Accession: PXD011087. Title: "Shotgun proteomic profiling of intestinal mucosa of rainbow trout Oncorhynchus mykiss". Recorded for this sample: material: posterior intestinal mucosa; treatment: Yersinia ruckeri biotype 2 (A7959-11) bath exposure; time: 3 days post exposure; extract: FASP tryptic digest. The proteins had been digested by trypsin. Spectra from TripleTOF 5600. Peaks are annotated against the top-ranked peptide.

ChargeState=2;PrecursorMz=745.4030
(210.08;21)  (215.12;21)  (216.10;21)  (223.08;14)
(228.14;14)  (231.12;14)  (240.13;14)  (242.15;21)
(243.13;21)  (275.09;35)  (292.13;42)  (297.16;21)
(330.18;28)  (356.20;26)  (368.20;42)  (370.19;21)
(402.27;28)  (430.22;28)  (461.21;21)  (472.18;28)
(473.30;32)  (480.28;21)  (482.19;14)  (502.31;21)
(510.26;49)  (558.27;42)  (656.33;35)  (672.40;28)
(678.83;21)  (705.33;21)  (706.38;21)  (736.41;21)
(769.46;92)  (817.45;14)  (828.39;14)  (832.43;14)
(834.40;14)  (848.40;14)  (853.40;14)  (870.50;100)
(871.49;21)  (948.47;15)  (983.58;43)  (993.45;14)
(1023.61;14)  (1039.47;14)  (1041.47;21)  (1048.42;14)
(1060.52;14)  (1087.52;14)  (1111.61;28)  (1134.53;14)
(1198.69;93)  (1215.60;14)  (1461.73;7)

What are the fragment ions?
870.50 y9 | 1198.69 y12 | 769.46 y8 | 983.58 y10 | 292.13 b2 | 473.30 y5 | 672.40 y7 | 402.27 y4 | 297.16 internal-PAQ | 736.41 precursor-H2O 2+

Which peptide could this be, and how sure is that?
1. YQSQLTPAQAAALK (confident)